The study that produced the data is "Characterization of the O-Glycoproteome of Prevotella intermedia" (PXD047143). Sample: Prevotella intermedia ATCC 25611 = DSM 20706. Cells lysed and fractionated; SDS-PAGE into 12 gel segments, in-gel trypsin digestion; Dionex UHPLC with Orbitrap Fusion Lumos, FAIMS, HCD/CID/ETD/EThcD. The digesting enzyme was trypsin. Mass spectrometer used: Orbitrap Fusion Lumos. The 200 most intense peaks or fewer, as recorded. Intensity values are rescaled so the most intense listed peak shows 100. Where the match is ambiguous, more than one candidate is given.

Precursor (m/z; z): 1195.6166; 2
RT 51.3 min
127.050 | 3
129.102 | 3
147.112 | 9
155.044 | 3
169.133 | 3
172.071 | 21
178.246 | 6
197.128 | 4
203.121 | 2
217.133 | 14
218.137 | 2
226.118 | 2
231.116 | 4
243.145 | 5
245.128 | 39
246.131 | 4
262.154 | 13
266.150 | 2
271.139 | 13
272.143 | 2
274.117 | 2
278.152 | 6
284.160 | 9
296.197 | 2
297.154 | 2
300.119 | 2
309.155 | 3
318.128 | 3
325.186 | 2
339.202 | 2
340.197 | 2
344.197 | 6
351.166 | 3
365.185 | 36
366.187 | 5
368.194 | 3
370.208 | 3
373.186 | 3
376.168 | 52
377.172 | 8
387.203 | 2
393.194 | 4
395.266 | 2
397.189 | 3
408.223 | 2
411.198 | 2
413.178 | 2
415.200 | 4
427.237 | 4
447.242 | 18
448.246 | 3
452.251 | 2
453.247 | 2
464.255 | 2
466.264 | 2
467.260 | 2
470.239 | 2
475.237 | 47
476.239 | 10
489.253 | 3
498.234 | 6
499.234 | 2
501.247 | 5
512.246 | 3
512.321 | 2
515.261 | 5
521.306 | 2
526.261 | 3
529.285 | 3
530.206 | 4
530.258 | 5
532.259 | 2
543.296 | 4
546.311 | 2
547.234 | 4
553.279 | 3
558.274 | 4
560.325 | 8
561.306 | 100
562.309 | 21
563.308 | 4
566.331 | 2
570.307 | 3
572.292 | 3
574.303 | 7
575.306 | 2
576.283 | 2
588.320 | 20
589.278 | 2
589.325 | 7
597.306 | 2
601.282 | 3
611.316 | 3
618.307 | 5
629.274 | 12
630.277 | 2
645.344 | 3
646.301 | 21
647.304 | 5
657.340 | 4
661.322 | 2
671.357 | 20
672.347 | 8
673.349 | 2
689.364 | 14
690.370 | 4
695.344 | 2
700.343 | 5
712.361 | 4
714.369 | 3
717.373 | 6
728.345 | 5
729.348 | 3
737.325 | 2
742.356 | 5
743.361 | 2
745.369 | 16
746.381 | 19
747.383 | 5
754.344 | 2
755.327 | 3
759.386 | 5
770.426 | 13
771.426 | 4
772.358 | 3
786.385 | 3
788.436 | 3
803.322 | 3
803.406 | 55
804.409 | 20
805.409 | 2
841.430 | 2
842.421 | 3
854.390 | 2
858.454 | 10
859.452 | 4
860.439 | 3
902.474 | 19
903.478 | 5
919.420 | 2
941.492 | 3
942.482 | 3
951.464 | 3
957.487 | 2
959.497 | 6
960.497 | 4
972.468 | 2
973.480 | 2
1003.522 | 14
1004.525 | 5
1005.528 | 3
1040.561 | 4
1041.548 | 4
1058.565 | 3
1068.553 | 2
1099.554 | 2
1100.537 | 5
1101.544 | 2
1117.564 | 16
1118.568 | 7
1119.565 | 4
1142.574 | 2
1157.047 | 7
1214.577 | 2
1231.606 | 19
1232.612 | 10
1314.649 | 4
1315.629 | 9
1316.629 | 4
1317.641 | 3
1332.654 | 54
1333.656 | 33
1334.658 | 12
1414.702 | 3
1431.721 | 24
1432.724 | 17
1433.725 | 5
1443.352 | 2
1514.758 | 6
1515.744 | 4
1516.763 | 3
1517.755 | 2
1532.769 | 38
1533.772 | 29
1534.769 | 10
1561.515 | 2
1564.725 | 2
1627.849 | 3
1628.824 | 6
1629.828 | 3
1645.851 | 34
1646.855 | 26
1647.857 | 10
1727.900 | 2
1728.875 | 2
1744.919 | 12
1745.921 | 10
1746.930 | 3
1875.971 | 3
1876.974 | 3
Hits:
1) GNVPFMVLTVTNNTVGGQPVSMK, 0.99
Precursor mass error: +2.2 ppm
Intensity explained: 80%
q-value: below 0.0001
Residues the ladder does not order: G1-N2
Matched peaks: y(5) (561.306) | y(8) (803.406) | y(13) (1332.654) | PFM internal (376.168) | VPFM internal (475.237) | PF internal (245.128) | y(15) (1532.769) | y(3) (365.185) | y(16) (1645.851) | y(13) isotope (1333.656) | y(15) isotope (1533.772) | y(16) isotope (1646.855) | y(14) (1431.721) | y(5) isotope (562.309) | b(6) (646.301) | b(2) (172.071) | y(8) isotope (804.409) | PFMVL internal (588.320) | y(6)-H2O (671.357) | y(7) (746.381) | y(12) (1231.606) | y(9) (902.474) | y(14) isotope (1432.724) | b(7) (745.369) | y(11) (1117.564) | y(6) (689.364) | y(10) (1003.522) | PF-CO internal (217.133) | b(3) (271.139) | y(13) 2nd isotope (1334.658) | b(6)-NH3 (629.274) | y(17) (1744.919) | y(15) 2nd isotope (1534.769) | y(17) isotope (1745.921) | y(16) 2nd isotope (1647.857) | b(8) (858.454) | y(12) isotope (1232.612) | VPFM internal isotope (476.239) | y(13)-NH3 (1315.629) | PVS internal (284.160) | y(1) (147.112) | PFM internal isotope (377.172) | y(11) isotope (1118.568) | PFMVL internal isotope (589.325) | b(9) (959.497) | VPF internal (344.197) | b(5)-NH3 (498.234) | a(7) (717.373) | y(2) (278.152) | y(16)-NH3 (1628.824) | y(15)-H2O (1514.758) | b(7)-NH3 (728.345) | y(14) 2nd isotope (1433.725) | b(6) isotope (647.304) | y(10) isotope (1004.525) | y(3) isotope (366.187) | y(7) isotope (747.383) | b(5) (515.261) | a(3) (243.145) | y(11)-NH3 (1100.537) | a(6) (618.307) | y(9) isotope (903.478) | VP internal (197.128) | b(10)-H2O (1040.561) | b(8) isotope (859.452) | y(5)-H2O (543.296) | MV internal (231.116) | y(13)-NH3 isotope (1316.629) | PVSM internal (415.200) | y(5) 2nd isotope (563.308) | y(13)-H2O (1314.649) | PF internal isotope (246.131) | b(10)-NH3 (1041.548) | b(9) isotope (960.497) | y(11) 2nd isotope (1119.565) | y(6) isotope (690.370) | y(18) isotope (1876.974) | y(17) 2nd isotope (1746.930) | y(14)-NH3 (1414.702) | b(9)-H2O (941.492) | y(16)-NH3 isotope (1629.828) | b(4) (368.194) | y(18) (1875.971) | y(16)-H2O (1627.849) | y(1)-H2O (129.102) | VP-CO internal (169.133) | y(10) 2nd isotope (1005.528) | b(10) (1058.565) | y(13)-NH3 2nd isotope (1317.641) | b(4)-NH3 (351.166) | b(7)-NH3 isotope (729.348) | y(8)-NH3 (786.385) | b(2)-NH3 (155.044) | y(17)-NH3 (1727.900) | MV-CO internal (203.121) | b(5)-NH3 isotope (499.234) | QP internal (226.118) | y(11)-H2O (1099.554) | b(8)-NH3 (841.430) | y(11)-NH3 isotope (1101.544) | QPV internal (325.186) | PVS-H2O internal (266.150) | y(8) 2nd isotope (805.409) | y(12)-NH3 (1214.577) | b(6)-NH3 isotope (630.277) | y(4) (464.255) | b(3) isotope (272.143) | a(4) (340.197) | PF-CO internal isotope (218.137)